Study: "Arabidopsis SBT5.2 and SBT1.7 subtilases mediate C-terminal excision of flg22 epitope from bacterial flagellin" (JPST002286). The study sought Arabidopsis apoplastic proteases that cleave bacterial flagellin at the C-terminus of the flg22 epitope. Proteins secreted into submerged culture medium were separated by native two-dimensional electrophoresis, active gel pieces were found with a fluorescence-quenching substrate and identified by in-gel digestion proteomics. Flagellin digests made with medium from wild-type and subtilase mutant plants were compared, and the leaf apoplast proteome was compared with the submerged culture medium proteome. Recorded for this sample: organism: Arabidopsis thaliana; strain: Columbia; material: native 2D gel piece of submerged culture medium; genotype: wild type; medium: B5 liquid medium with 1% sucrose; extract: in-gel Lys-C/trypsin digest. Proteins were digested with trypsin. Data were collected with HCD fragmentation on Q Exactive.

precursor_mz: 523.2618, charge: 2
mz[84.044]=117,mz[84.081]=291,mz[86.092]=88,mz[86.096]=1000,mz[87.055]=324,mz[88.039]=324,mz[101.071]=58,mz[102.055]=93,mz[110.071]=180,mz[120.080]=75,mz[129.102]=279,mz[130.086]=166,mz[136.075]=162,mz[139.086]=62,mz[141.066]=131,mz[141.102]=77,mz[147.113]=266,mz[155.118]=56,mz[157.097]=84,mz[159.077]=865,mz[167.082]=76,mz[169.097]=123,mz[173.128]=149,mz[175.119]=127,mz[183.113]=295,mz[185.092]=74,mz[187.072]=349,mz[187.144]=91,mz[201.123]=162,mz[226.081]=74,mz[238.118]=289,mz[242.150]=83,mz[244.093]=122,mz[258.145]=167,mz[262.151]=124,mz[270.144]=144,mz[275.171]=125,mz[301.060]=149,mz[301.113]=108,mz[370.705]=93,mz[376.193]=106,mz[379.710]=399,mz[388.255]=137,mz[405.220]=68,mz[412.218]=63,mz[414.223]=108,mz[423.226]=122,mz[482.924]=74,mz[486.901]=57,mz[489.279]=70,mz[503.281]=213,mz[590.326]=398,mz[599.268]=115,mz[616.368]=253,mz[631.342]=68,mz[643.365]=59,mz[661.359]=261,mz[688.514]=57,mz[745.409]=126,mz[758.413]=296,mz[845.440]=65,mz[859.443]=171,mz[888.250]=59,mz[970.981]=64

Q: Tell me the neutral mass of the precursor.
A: Using (m/z − 1.00728) × 2, the mass is 1044.509 Da.

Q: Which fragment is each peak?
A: [(147.11, "y1 +K"), (275.17, "y2 +Q"), (388.26, "y3 +L"), (503.28, "y4 +D"), (616.37, "y5 +L"), (745.41, "y6 +E"), (859.44, "y7 +N"), (187.07, "b2 +DA"), (301.11, "b3 +N"), (129.10, "y1-H2O"), (130.09, "y1-NH3"), (258.15, "y2-NH3"), (88.04, "a1"), (159.08, "a2"), (84.04, "immonium E-H2O"), (84.08, "immonium K-NH3"), (86.10, "immonium L/I"), (87.06, "immonium N"), (101.07, "immonium Q"), (102.06, "immonium E")]

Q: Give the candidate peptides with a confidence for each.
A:
1. DANELDLQK | 0.99
Likely co-fragmented peptide: LSSPATLNSR (2+), giving y1 175.12, b2 201.12, y2 262.15, y3 376.19, y4 489.28, y5 590.33, y6 661.36, y7 758.41, y8 845.44